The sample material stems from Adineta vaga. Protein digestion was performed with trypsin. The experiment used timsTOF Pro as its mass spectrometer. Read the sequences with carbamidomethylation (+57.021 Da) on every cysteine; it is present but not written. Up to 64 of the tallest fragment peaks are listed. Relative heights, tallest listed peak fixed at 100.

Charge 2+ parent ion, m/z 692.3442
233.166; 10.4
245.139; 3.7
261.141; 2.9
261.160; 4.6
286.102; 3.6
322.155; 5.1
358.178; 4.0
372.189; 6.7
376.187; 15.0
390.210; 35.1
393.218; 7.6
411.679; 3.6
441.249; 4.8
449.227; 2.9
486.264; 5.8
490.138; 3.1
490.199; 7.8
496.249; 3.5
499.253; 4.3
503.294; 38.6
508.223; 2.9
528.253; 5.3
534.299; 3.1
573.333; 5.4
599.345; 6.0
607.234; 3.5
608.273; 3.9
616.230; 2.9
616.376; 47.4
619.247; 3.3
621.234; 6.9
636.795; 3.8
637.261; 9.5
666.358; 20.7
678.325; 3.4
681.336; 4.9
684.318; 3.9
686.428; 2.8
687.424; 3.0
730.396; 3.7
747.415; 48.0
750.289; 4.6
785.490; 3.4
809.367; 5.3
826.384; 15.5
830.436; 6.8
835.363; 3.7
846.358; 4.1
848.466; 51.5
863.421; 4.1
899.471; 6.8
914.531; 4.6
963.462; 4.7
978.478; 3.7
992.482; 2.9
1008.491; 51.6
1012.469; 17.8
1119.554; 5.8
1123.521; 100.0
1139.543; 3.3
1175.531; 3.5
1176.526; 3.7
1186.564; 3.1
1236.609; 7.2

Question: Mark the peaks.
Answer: y3 (390.21), y4 (503.29), y5 (616.38), y6 (747.42), y7 (848.47), y8 (1008.49), y9 (1123.52), y10 (1236.61), b2 (261.16), b3 (376.19), b5 (637.26), y4-NH3 (486.26), y5-NH3 (599.35), y6-NH3 (730.40), b3-H2O (358.18), b5-H2O (619.25), b6-H2O (750.29), a2 (233.17), internal LDCT (490.20)

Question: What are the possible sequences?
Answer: FLDCTMLITNR (prob. 99%)

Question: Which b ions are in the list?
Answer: b2, b3 and b5.

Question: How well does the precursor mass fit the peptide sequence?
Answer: The calculated m/z is 692.3416, so the error is +3.8 ppm.

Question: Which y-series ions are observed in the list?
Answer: y3, y4, y5, y6, y7, y8, y9 and y10.